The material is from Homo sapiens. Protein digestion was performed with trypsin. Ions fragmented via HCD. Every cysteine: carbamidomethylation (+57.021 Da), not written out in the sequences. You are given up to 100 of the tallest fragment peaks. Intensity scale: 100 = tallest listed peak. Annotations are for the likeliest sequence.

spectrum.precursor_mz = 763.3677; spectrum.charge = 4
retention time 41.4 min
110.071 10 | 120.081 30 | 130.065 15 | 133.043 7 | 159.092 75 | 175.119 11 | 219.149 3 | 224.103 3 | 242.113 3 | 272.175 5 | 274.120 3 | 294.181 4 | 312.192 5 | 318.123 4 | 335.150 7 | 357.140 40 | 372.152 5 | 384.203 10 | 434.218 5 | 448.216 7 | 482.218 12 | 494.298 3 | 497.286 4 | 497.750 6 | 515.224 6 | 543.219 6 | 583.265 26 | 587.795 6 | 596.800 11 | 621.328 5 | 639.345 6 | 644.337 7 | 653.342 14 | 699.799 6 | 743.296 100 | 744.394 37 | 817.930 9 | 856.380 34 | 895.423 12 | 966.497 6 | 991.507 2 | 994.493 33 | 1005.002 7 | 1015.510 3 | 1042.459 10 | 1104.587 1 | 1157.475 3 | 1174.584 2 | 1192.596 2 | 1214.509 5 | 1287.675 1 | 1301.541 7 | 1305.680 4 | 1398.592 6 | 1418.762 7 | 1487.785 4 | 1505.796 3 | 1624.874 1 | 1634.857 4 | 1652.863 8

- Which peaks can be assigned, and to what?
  {"y_1": 175.119, "y_2": 335.150, "y_3": 482.218, "y_4": 583.265, "y_5": 743.296, "y_5++": 372.152, "y_6": 856.380, "y_7": 1042.459, "y_9": 1214.509, "y_10": 1301.541, "y_11": 1398.592, "y_11++": 699.799, "b_3": 384.203, "b_4": 497.286, "b_7": 895.423, "b_7++": 448.216, "b_8": 994.493, "b_8++": 497.750, "b_10": 1192.596, "b_10++": 596.800, "b_11": 1305.680, "b_11++": 653.342, "b_12": 1418.762, "b_13": 1505.796, "b_14": 1652.863, "b_18++": 1005.002, "y_2-NH3": 318.123, "b_10-H2O": 1174.584, "b_10-H2O++": 587.795, "b_11-H2O": 1287.675, "b_11-H2O++": 644.337, "b_13-H2O": 1487.785, "b_13-H2O++": 744.394, "b_14-H2O": 1634.857, "b_14-H2O++": 817.930, "a_2": 219.149, "a_8": 966.497, "a_14": 1624.874, "int PSG-H2O": 224.103, "int PSG": 242.113, "int IC": 274.120, "int PTL-H2O": 294.181, "int PTL": 312.192, "int PSGD": 357.140, "int PSGDW": 543.219, "imm(H)": 110.071, "imm(F)": 120.081, "imm(C(cam))": 133.043, "imm(W)": 159.092}

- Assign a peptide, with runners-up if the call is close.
    VFHLTCHVPTLLSFPSGDWICTFCR: 99%